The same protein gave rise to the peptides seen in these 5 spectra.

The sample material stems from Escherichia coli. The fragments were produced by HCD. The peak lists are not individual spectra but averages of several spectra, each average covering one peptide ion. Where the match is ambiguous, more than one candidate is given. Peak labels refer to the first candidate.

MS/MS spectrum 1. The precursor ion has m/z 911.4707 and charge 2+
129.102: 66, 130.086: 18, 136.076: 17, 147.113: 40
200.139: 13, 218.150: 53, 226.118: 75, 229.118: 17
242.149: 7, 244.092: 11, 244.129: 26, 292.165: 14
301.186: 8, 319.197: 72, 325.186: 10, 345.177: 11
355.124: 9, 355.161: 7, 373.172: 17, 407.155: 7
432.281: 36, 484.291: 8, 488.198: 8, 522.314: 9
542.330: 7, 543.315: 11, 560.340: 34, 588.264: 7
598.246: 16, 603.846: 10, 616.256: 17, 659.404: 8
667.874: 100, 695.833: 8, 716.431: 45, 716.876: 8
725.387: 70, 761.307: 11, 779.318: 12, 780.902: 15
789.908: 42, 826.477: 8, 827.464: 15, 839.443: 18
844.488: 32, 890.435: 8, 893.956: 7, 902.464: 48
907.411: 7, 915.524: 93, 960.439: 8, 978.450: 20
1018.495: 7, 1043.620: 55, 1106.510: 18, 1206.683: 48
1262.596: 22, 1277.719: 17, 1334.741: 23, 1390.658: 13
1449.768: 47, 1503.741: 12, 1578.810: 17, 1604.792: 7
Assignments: 147.113 [y1]; 218.150 [y2]; 319.197 [y3]; 432.281 [y4]; 560.340 [y5]; 659.404 [y6]; 716.431 [y7]; 844.488 [y8]; 915.524 [y9]; 1043.620 [y10]; 522.314 [y10++]; 1206.683 [y11]; 603.846 [y11++]; 1277.719 [y12]; 1334.741 [y13]; 667.874 [y13++]; 1449.768 [y14]; 725.387 [y14++]; 1578.810 [y15]; 789.908 [y15++]; 839.443 [y16++]; 244.129 [b3]; 373.172 [b4]; 488.198 [b5]; 616.256 [b7]; 779.318 [b8]; 907.411 [b9]; 978.450 [b10]; 1106.510 [b11]; 1262.596 [b13]; 1390.658 [b14]; 695.833 [b14++]; 1503.741 [b15]; 1604.792 [b16]; 129.102 [y1-H2O]; 130.086 [y1-NH3]; 200.139 [y2-H2O]; 301.186 [y3-H2O]; 542.330 [y5-H2O]; 543.315 [y5-NH3]; 826.477 [y8-H2O]; 827.464 [y8-NH3]; 716.876 [y14-NH3++]; 780.902 [y15-H2O++]; 226.118 [b3-H2O]; 355.161 [b4-H2O]; 598.246 [b7-H2O]; 761.307 [b8-H2O]; 960.439 [b10-H2O]; 345.177 [a4]; 588.264 [a7]; 902.464 [parent-H2O++]; 229.118 [VE internal]; 242.149 [QL internal]; 244.092 [N(+0.98)GA internal]; 292.165 [YK internal]; 407.155 [N(+0.98)GAY internal]; 136.076 [Imm-Y]
Top hit: GSVEN(+0.98)GAYKAQGVQLTAK
Certainty: 0.99

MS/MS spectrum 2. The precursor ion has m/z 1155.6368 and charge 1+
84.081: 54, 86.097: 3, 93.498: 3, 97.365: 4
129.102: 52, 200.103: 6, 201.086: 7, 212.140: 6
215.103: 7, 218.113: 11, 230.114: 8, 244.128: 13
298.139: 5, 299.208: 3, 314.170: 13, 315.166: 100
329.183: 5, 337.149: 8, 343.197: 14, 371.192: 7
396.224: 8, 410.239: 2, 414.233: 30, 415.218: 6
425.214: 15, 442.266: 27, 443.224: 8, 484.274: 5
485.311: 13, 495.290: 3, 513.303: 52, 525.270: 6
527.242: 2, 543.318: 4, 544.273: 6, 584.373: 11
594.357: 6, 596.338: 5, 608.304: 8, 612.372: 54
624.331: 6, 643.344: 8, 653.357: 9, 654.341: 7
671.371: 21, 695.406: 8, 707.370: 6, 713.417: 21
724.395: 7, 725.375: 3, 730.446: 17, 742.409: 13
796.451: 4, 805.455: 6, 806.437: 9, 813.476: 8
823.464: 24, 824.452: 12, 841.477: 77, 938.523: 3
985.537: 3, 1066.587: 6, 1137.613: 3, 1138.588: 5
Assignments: 218.113 [y2]; 315.166 [y3]; 443.224 [y4]; 544.273 [y5]; 643.344 [y6]; 742.409 [y7]; 985.537 [y9]; 299.208 [b3]; 414.233 [b4]; 513.303 [b5]; 612.372 [b6]; 713.417 [b7]; 841.477 [b8]; 938.523 [b9]; 1066.587 [b10]; 200.103 [y2-H2O]; 425.214 [y4-H2O]; 527.242 [y5-NH3]; 724.395 [y7-H2O]; 725.375 [y7-NH3]; 495.290 [b5-H2O]; 594.357 [b6-H2O]; 695.406 [b7-H2O]; 823.464 [b8-H2O]; 824.452 [b8-NH3]; 485.311 [a5]; 584.373 [a6]; 813.476 [a8]; 1137.613 [parent-H2O]; 215.103 [DV internal]; 230.114 [TQ internal]; 244.128 [KD internal]; 314.170 [DVV internal]; 329.183 [VTQ internal]; 343.197 [KDV internal]; 415.218 [DVVT internal]; 442.266 [KDVV internal]; 84.081 [Imm-K-NH3]; 86.097 [Imm-L/I]
Top hit: GIKDVVTQPQA
Certainty: 0.99

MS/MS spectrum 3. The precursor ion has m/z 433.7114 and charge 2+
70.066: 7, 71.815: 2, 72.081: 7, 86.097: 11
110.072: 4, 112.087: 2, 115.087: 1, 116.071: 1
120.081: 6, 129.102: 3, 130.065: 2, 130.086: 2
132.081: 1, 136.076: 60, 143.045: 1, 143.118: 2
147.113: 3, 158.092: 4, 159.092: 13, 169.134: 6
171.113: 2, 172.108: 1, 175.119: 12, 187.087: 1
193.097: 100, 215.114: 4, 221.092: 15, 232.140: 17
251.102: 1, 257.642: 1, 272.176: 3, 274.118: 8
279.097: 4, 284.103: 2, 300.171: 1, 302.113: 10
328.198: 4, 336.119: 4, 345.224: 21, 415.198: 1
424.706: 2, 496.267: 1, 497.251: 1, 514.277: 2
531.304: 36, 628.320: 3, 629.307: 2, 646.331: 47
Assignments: 175.119 [y1]; 232.140 [y2]; 345.224 [y3]; 531.304 [y4]; 646.331 [y5]; 221.092 [b2]; 336.119 [b3]; 158.092 [y1-NH3]; 215.114 [y2-NH3]; 328.198 [y3-NH3]; 514.277 [y4-NH3]; 257.642 [y4-NH3++]; 628.320 [y5-H2O]; 629.307 [y5-NH3]; 193.097 [a2]; 424.706 [parent-H2O++]; 143.118 [LG-CO internal]; 171.113 [LG internal]; 251.102 [YD-CO internal]; 272.176 [WL-CO internal]; 274.118 [DW-CO internal]; 279.097 [YD internal]; 300.171 [WL internal]; 302.113 [DW internal]; 415.198 [DWL internal]; 86.097 [Imm-L/I]; 112.087 [Imm-R-NH3]; 136.076 [Imm-Y]; 159.092 [Imm-W]
Top hit: GYDWLGR
Certainty: 0.99

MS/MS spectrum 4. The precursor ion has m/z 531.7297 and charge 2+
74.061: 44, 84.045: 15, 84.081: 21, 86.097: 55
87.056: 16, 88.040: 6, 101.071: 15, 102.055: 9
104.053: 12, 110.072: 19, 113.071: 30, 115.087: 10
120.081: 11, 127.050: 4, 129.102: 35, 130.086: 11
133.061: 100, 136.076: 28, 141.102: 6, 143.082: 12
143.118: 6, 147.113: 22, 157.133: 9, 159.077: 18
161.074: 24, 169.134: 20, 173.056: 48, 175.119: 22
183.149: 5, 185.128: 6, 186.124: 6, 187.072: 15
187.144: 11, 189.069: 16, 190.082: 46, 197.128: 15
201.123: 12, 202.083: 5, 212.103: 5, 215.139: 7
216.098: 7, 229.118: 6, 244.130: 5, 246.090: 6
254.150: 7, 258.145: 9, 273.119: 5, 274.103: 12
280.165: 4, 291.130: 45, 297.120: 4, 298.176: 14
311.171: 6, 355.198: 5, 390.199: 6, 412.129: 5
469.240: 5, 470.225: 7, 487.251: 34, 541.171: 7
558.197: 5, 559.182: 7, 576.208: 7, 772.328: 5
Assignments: 133.061 [y1]; 190.082 [y2]; 291.130 [y3]; 390.199 [y4]; 487.251 [y5]; 189.069 [b2]; 246.090 [b3]; 576.208 [b6]; 772.328 [b8]; 173.056 [y2-NH3]; 273.119 [y3-H2O]; 274.103 [y3-NH3]; 469.240 [y5-H2O]; 470.225 [y5-NH3]; 558.197 [b6-H2O]; 559.182 [b6-NH3]; 161.074 [a2]; 258.145 [VTG internal]; 280.165 [PVT-H2O internal]; 298.176 [PVT internal]; 311.171 [NPV internal]; 355.198 [PVTG internal]; 74.061 [Imm-T]; 84.045 [Imm-E-H2O]; 87.056 [Imm-N]; 102.055 [Imm-E]; 104.053 [Imm-M]
Top hit: GMGESNPVTGN
Certainty: 0.99

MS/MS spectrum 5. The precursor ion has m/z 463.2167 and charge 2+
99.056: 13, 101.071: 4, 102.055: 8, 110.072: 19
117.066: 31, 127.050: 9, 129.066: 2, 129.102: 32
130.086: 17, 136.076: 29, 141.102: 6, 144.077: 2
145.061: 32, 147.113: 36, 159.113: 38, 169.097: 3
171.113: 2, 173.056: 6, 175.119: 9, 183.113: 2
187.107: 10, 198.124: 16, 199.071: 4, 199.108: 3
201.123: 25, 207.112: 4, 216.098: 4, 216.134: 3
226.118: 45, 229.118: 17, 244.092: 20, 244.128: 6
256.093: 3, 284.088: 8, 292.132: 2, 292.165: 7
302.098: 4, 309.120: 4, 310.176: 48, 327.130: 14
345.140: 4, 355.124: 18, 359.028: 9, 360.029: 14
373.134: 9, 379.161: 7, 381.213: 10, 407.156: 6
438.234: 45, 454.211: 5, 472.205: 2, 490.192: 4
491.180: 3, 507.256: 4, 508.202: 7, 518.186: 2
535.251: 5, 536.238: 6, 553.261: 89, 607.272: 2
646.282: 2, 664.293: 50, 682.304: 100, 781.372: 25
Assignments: 147.113 [y1]; 310.176 [y2]; 381.213 [y3]; 438.234 [y4]; 553.261 [y5]; 682.304 [y6]; 781.372 [y7]; 145.061 [b2]; 244.128 [b3]; 129.102 [y1-H2O]; 130.086 [y1-NH3]; 292.165 [y2-H2O]; 536.238 [y5-NH3]; 664.293 [y6-H2O]; 127.050 [b2-H2O]; 226.118 [b3-H2O]; 117.066 [a2]; 216.134 [a3]; 454.211 [parent-H2O++]; 101.071 [GA-CO internal]; 129.066 [GA internal]; 159.113 [SV-CO internal]; 169.097 [SV-H2O internal]; 173.056 [N(+0.98)G internal]; 187.107 [SV internal]; 201.123 [VE-CO internal]; 229.118 [VE internal]; 244.092 [N(+0.98)GA internal]; 284.088 [EN(+0.98)G-H2O internal]; 292.132 [GAY internal]; 302.098 [EN(+0.98)G internal]; 373.134 [EN(+0.98)GA internal]; 407.156 [N(+0.98)GAY internal]; 102.055 [Imm-E]; 136.076 [Imm-Y]
Top hit: GSVEN(+0.98)GAYK
Certainty: 0.99

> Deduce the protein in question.
Outer membrane protein A (ompA, P0A910).

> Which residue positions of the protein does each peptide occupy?
GYDWLGR (75-81), GSVENGAYK (86-94), GSVENGAYKAQGVQLTAK (86-103), GMGESNPVTGN (299-309), GIKDVVTQPQA (336-346).

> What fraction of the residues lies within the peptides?
Coverage = 47/346 residues = 14%.